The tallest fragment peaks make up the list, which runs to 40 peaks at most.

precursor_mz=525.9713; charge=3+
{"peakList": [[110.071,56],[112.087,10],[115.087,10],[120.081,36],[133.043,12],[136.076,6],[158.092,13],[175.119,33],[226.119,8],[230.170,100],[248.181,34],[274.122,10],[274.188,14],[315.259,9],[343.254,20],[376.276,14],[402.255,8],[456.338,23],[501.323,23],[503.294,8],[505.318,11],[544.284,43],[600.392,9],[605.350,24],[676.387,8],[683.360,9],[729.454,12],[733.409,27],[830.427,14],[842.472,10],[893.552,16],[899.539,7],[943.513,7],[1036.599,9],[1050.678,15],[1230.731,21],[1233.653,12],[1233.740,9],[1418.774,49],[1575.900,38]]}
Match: [+229.1629]-ILC[+57.0215]LFRPQSGR (confident)
Mods: a TMT 6/10/11-plex tag on the N-terminus and carbamidomethylation on C3
Elemental formula: C67[13C]4H119N20[15N]O17S
Mass error: +0.2 ppm
Intensity explained: 49%
Order not fixed by the main ion series: C3-L4, F5-R6, P7-G10
Fragment matches: 112.087 imm(R-NH3); 120.081 imm(F); 133.043 imm(C(cam)); 158.092 y1-NH3; 175.119 y1; 230.170 whole tag; 315.259 a1; 343.254 b1; 456.338 b2; 544.284 y5; 683.360 y6-NH3; 729.454 b4; 830.427 y7-NH3; 943.513 y8-NH3; 1233.653 y10; 1575.900 precursor

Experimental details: The sample was sourced from Homo sapiens. Recorded for this sample: material: esophageal biopsy; multiplexed: Barrett's esophagus, paired adjacent normal and non-Barrett's control biopsies. Proteins were subjected to digestion with trypsin. MS/MS acquired on Q Exactive HF-X. Fragment peaks have been charge-reduced to 1+ wherever their charge could be determined.